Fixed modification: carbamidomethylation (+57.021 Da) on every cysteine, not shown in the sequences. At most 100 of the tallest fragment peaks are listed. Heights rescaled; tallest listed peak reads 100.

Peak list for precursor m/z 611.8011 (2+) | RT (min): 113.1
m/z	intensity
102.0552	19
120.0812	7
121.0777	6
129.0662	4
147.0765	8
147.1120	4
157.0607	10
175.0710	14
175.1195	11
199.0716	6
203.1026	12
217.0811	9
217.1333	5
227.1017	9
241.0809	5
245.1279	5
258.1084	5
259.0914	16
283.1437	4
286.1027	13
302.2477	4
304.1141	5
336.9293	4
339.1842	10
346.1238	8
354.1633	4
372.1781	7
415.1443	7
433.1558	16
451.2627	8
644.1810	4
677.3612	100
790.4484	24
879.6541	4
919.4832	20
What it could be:
  SSEELPEYLR	secure
Modifications: none | Calculated monoisotopic mass: 1221.5877 Da | Precursor error: -0.1 ppm | Intensity explained: 83% | Backbone bonds with an ion: 6 of 9 | Source protein: Carbamoyl phosphate synthase small chain, chloroplastic (LOC112285193, A0A2K1KB00)
Peak annotations: imm. E (102.0552), a(2) (147.0765), b(2)-H2O (157.0607), b(2) (175.0710), y(1) (175.1195), SE-H2O internal (199.0716), SE internal (217.0811), PE internal (227.1017), EE-H2O internal (241.0809), EE internal (259.0914), b(3)-H2O (286.1027), b(3) (304.1141), y(5)²⁺ (339.1842), SEE internal (346.1238), EEL-H2O internal (354.1633), EEL internal (372.1781), b(4)-H2O (415.1443), b(4) (433.1558), y(3) (451.2627), y(5) (677.3612), y(6) (790.4484), y(7) (919.4832)

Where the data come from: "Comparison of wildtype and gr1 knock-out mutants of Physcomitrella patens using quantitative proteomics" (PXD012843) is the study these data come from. The sample material stems from Physcomitrium patens. Sample conditions: material: protonema; treatment: low light; mixed genotypes: wild type background (plastid roGFP2 sensor line) and gr1 knockout. Proteolysis: trypsin. Fragmentation was carried out by HCD, with Q Exactive as the instrument.